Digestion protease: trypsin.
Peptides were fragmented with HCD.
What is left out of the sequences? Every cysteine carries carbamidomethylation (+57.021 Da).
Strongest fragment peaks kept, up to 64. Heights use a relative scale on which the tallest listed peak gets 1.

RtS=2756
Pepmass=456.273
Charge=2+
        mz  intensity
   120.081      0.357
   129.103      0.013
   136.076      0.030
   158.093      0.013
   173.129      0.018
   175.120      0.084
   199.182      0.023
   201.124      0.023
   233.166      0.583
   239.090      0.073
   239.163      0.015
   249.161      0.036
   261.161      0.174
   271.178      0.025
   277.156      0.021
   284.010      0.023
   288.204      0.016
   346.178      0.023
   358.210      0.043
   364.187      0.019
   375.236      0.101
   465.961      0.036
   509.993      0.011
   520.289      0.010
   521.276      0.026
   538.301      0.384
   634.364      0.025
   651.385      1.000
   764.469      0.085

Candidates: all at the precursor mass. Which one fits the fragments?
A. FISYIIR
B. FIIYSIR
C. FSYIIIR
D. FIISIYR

The answer is FIIYSIR, option B. How many b and y ions does each candidate match? 5 for A, 7 for B, 3 for C and 5 for D.

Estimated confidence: 0.99
Peak identities: 651.385 -> y5+, 233.166 -> a2+, 538.301 -> y4+, 120.081 -> immonium F, 261.161 -> b2+, 375.236 -> y3+, 764.469 -> y6+, 175.120 -> y1+, 358.210 -> y3-NH3+, 249.161 -> int. IY-CO, 136.076 -> immonium Y, 521.276 -> y4-NH3+, 271.178 -> y2-NH3+, 634.364 -> y5-NH3+, 346.178 -> int. IYS-H2O, 201.124 -> int. SI, 277.156 -> int. IY, 364.187 -> int. IYS, 173.129 -> int. SI-CO, 288.204 -> y2+, 158.093 -> y1-NH3+, 520.289 -> y4-H2O+